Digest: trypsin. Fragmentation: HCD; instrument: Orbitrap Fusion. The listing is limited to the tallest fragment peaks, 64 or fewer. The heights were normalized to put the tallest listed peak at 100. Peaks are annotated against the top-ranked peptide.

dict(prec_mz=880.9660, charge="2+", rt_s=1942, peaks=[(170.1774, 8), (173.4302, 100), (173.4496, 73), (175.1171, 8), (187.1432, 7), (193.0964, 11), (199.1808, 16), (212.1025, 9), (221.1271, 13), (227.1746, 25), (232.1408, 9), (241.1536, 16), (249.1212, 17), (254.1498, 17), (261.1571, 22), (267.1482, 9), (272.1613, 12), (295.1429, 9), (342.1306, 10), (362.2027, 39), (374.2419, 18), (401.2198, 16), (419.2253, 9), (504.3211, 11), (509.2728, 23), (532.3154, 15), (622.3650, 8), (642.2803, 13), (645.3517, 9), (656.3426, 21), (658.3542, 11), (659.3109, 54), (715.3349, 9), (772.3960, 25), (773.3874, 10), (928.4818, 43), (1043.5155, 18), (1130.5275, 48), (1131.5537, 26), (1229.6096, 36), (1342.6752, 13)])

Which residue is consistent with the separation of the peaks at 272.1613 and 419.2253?
Observed difference: 147.0640. Matching residue: phenylalanine (F). Residue mass: 147.0684.

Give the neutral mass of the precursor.
Evaluating 2 × (m/z − 1.00728) gives 1759.917 Da.

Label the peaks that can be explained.
175.1171 (y1 +R) | 232.1408 (y2 +G) | 659.3109 (y6) | 772.3960 (y7 +L) | 928.4818 (y9 +GV) | 1043.5155 (y10 +D) | 1130.5275 (y11 +S) | 1229.6096 (y12 +V) | 1342.6752 (y13 +L) | 272.1613 (b3 +AVT) | 419.2253 (b4 +F) | 532.3154 (b5 +L) | 642.2803 (y6-NH3) | 254.1498 (b3-H2O) | 401.2198 (b4-H2O) | 504.3211 (a5)

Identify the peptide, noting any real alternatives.
AVTFLVSDGVLPSNEGR
Confidence in the match: high

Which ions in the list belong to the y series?
y1, y2, y6, y7, y9, y10, y11, y12 and y13.

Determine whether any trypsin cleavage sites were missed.
Zero.